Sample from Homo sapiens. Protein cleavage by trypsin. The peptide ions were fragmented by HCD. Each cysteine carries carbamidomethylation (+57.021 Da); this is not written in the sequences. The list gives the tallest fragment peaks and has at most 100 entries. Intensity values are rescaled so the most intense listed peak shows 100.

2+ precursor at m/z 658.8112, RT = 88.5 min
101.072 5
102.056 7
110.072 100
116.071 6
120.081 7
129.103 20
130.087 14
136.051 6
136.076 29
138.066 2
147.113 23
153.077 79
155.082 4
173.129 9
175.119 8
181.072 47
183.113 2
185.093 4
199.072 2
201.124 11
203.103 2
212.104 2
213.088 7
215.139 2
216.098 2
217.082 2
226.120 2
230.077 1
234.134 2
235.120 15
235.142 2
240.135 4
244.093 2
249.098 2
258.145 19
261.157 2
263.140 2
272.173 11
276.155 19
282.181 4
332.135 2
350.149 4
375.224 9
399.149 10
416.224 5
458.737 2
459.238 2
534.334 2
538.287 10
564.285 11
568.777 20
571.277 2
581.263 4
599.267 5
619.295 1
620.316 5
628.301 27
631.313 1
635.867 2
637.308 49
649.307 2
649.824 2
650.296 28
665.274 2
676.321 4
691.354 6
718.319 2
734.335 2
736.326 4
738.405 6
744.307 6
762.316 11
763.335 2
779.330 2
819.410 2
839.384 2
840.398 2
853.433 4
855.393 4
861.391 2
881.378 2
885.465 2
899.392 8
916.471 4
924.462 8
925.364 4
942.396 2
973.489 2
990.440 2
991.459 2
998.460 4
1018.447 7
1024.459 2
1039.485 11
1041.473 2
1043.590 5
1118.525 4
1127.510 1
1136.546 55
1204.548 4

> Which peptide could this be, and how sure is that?
[Carbamyl]-HPDADSLYVEK - 99%

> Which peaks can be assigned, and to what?
102.06 (immonium E); 110.07 (immonium H); 129.10 (y1-H2O); 130.09 (y1-NH3); 136.08 (immonium Y); 147.11 (y1); 153.08 (a1); 173.13 (internal-SL-CO); 181.07 (b1); 183.11 (internal-SL-H2O); 185.09 (internal-PD-CO); 201.12 (internal-SL); 213.09 (internal-PD); 235.14 (internal-YV-CO); 258.15 (y2-H2O); 263.14 (internal-YV); 276.16 (y2); 375.22 (y3); 399.15 (internal-PDAD); 538.29 (y4); 568.78 (y10 2+); 599.27 (internal-PDADSL); 650.30 (p-NH3 2+); 738.41 (y6); 779.33 (b7); 853.43 (y7); 924.46 (y8); 942.40 (b8); 1039.49 (y9); 1041.47 (b9); 1118.53 (y10-H2O); 1136.55 (y10)

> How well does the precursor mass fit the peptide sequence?
Calculation gives m/z 658.8095, hence an error of +2.6 ppm.

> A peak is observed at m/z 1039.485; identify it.
mz=1039.485; ion=y9; description=the last 9 residues (DADSLYVEK), charge 1+

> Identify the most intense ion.
The m/z 110.072 peak is immonium H, meaning the immonium ion of histidine.